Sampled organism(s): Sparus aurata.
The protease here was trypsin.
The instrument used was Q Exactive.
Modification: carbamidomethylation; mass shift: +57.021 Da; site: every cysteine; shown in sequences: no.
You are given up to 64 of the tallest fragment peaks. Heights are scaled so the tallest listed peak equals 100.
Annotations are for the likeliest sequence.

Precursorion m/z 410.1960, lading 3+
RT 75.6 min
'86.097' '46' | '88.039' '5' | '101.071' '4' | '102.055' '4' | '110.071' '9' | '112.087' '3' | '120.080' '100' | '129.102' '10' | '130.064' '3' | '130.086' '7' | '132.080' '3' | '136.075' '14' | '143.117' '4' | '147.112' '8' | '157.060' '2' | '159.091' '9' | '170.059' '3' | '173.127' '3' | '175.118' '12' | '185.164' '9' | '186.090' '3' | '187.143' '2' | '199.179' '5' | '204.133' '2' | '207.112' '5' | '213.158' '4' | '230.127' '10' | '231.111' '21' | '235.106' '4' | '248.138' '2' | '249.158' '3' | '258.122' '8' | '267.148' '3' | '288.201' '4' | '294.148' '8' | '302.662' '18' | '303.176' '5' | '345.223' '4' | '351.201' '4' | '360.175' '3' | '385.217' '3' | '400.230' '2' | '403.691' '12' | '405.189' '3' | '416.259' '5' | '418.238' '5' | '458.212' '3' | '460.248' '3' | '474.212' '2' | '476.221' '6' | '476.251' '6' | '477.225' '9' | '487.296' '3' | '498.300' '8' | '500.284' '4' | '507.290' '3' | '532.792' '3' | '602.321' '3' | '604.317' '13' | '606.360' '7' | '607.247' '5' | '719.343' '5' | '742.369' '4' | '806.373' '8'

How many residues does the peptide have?
Residues: 9.

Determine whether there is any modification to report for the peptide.
No.

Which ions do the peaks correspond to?
88.04 immonium D, 101.07 a1, 112.09 immonium R-NH3, 120.08 immonium F, 129.10 y1-H2O, 130.09 y1-NH3, 147.11 y1, 159.09 immonium W, 207.11 int. FS-CO, 235.11 int. FS, 248.14 a2, 258.12 b2-H2O, 294.15 y4-NH3^2, 302.66 y4^2, 360.18 y5^2, 400.23 y3-H2O, 403.69 y6^2, 405.19 b3-H2O, 418.24 y3, 458.21 int. DWR, 477.23 y7^2, 604.32 y4, 607.25 b5-H2O, 719.34 y5, 806.37 y6

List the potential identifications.
QFFSDWRDK - 99%

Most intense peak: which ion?
m/z 120.080 is due to immonium F, that is, the immonium ion of phenylalanine.

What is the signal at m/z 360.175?
Assignment for m/z 360.175: y5^2, i.e. the last 5 residues (DWRDK), charge 2+.

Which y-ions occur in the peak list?
y1, y3, y4, y5, y6 and y7.